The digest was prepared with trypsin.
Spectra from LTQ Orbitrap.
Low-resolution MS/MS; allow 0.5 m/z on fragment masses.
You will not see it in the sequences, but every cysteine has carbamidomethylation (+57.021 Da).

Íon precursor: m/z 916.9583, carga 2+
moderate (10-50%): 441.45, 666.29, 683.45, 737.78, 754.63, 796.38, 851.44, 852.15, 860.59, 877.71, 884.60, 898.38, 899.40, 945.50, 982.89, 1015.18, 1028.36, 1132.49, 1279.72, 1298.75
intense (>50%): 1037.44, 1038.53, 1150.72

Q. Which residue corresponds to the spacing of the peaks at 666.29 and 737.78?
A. It works out to 71.49, which fits alanine (A) (residue mass 71.04).

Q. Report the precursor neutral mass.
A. 1831.902 Da. Working: subtract the proton mass 1.00728 from the m/z, then multiply by 2.

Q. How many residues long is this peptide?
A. 16 residues in total.

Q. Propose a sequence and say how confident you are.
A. LPEDVEIWNAMSSLTK [0.99]

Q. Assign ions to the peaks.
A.
y6	666.29
b6	683.45
y7	737.78
b7	796.38
y8	851.44
y15^2	860.59
y9	1037.44
y10	1150.72
y11	1279.72
b11	1298.75

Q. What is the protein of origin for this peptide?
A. Os01g0883900 protein (Os01g0883900, Q0JH49), residues 512 to 527; it is shared, with other genes numbering 1.

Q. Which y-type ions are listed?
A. y6, y7, y8, y9, y10, y11 and y15.

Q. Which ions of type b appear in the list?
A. b6, b7 and b11.

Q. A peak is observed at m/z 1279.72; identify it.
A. m/z 1279.72 corresponds to y11, i.e. the last 11 residues (EIWNAMSSLTK), charge 1+.